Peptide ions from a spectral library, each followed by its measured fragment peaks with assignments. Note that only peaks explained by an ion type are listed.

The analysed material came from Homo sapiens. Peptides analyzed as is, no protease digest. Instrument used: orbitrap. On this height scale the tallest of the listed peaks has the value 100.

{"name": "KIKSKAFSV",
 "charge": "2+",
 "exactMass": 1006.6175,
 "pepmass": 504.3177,
 "MZ": [72.082, 84.082, 86.097, 101.108, 118.087, 120.081, 187.109, 205.119, 214.192, 224.176, 225.161, 242.187, 344.231, 431.263, 434.244, 437.266, 457.317, 551.323, 585.412, 638.347, 748.441, 766.447, 803.515, 879.531],
 "intensity": [28, 100, 34, 8, 7, 17, 3, 22, 4, 4, 3, 9, 4, 7, 4, 3, 3, 5, 3, 13, 6, 62, 7, 23],
 "ion": ["imm. V", "imm. K-NH3", "imm. L/I", "a1", "y1", "imm. F", "y2-H2O", "y2", "a2", "b2-H2O", "b2-NH3", "b2", "internal KSK", "y8-H2O^2+", "internal SKAF", "b8-NH3^2+", "b4", "y5", "b5", "y6", "y7-H2O", "y7", "b7", "y8"]}
P(correct): 99%

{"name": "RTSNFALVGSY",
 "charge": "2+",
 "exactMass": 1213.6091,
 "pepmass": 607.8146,
 "MZ": [86.097, 117.067, 120.081, 129.103, 136.076, 145.061, 157.097, 182.082, 185.165, 213.160, 226.119, 244.129, 251.103, 269.114, 308.124, 326.136, 339.173, 395.717, 407.191, 425.200, 459.229, 649.341, 677.332, 762.426, 773.401, 790.420, 861.494, 889.490, 918.517, 946.513, 1005.545, 1015.537, 1033.536],
 "intensity": [64, 4, 21, 20, 57, 10, 5, 83, 3, 2, 4, 6, 9, 26, 16, 6, 5, 1, 4, 2, 2, 7, 52, 37, 2, 100, 45, 39, 5, 29, 6, 7, 10],
 "ion": ["imm. L/I", "internal GS-CO", "imm. F", "internal VG-CO", "imm. Y", "internal GS", "internal VG", "y1", "internal LV-CO", "internal LV", "internal VGS-H2O", "internal VGS", "y2-H2O", "y2", "y3-H2O", "y3", "b6^2+", "b7^2+", "y4-H2O", "y4", "b4", "a6", "b6", "a7", "b7-NH3", "b7", "a8", "b8", "a9", "b9", "a10", "b10-H2O", "b10"]}
P(correct): 99%

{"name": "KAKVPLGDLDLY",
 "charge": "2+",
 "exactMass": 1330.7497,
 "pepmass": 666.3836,
 "MZ": [136.076, 182.082, 183.113, 183.150, 200.140, 201.124, 211.145, 229.119, 268.167, 286.141, 295.166, 299.208, 328.235, 344.147, 383.195, 399.311, 401.166, 405.248, 409.293, 427.304, 496.279, 611.306, 619.430, 637.439, 694.465, 809.484, 894.583, 905.462, 922.569, 1019.593, 1020.584, 1037.602, 1122.690, 1150.686, 1331.753],
 "intensity": [22, 31, 2, 12, 5, 12, 4, 10, 2, 3, 20, 5, 7, 2, 13, 3, 6, 3, 30, 24, 6, 27, 2, 5, 2, 10, 4, 13, 5, 3, 12, 100, 8, 16, 18],
 "ion": ["imm. Y", "y1", "b2-NH3", "internal PL-CO", "b2", "internal DL-CO", "internal PL", "internal DL", "internal PLG", "internal LGD", "y2", "internal AKV", "b3", "internal DLD", "internal PLGD", "a4", "internal GDLD", "b8^2+", "b4-H2O", "b4", "internal PLGDL", "internal PLGDLD", "b6-H2O", "b6", "b7", "b8", "a9", "y8", "b9", "b10-H2O", "b10-NH3", "b10", "a11", "b11", "prec"]}
P(correct): 99%

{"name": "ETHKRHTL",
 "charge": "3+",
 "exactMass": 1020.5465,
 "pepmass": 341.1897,
 "MZ": [74.061, 84.045, 84.081, 86.097, 102.055, 110.072, 132.102, 215.139, 233.150, 239.114, 327.704, 350.147, 422.260, 478.240, 523.308, 526.313, 634.344, 636.395, 654.407, 771.395, 773.460, 789.413, 791.471, 872.449, 890.460, 892.511],
 "intensity": [28, 23, 14, 100, 16, 54, 24, 4, 13, 6, 3, 10, 3, 3, 3, 4, 4, 4, 8, 27, 6, 13, 14, 14, 28, 9],
 "ion": ["imm. T", "imm. E-H2O", "imm. K-NH3", "imm. L/I", "a1", "imm. H", "y1", "y2-H2O", "y2", "internal TH", "y5^2+", "b3-H2O", "internal HKR", "b4-H2O", "internal THKR", "y4", "b5-H2O", "y5-H2O", "y5", "b6-H2O", "y6-H2O", "b6", "y6", "b7-H2O", "b7", "y7"]}
P(correct): 99%